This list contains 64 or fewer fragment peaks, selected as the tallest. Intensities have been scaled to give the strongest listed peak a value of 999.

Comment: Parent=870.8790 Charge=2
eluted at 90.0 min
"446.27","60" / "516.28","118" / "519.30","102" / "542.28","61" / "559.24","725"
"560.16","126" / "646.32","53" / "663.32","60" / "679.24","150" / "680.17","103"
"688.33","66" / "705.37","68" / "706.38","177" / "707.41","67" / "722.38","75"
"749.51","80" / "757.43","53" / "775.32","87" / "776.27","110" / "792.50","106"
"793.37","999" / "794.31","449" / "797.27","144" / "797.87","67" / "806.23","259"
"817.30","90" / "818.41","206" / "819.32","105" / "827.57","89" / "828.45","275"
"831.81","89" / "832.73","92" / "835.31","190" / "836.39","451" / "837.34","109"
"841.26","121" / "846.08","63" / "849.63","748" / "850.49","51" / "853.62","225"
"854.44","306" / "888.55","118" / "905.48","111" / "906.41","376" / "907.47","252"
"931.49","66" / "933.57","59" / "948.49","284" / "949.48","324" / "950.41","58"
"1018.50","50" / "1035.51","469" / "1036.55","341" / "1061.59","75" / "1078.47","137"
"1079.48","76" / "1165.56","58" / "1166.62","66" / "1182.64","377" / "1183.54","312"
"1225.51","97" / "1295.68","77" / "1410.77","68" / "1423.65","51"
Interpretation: [+43.0058]-SNSNLFEINC[+57.0215]NEEK
Chance of being right: 0.75
Measured neutral mass: 1739.743 Da
Ions assigned: 519.30 [y(4)] | 679.24 [y(5)] | 793.37 [y(6)] | 906.41 [y(7)] | 1035.51 [y(8)] | 1182.64 [y(9)] | 1295.68 [y(10)] | 705.37 [y(11)(2+)] | 806.23 [y(13)(2+)] | 446.27 [b(4)] | 559.24 [b(5)] | 706.38 [b(6)] | 835.31 [b(7)] | 948.49 [b(8)] | 775.32 [y(6)-H2O] | 776.27 [y(6)-NH3] | 1018.50 [y(8)-NH3] | 1165.56 [y(9)-NH3] | 542.28 [b(5)-NH3] | 688.33 [b(6)-H2O] | 817.30 [b(7)-H2O] | 818.41 [b(7)-NH3] | 931.49 [b(8)-NH3] | 560.16 [b(5) isotope] | 707.41 [b(6) isotope] | 794.31 [y(6) isotope] | 819.32 [b(7)-NH3 isotope] | 907.47 [y(7) isotope] | 1036.55 [y(8) isotope] | 1183.54 [y(9) isotope]

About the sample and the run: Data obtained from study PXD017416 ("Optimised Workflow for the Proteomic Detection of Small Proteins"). Species sampled: Bacillus subtilis subsp. subtilis str. 168. Conditions of this sample: strain: 168 trp+; material: cells; extract: Lys-C digest; method: LTQ Orbitrap Elite, CID. Frag. method: CID. Fragment tolerance: 0.5 m/z.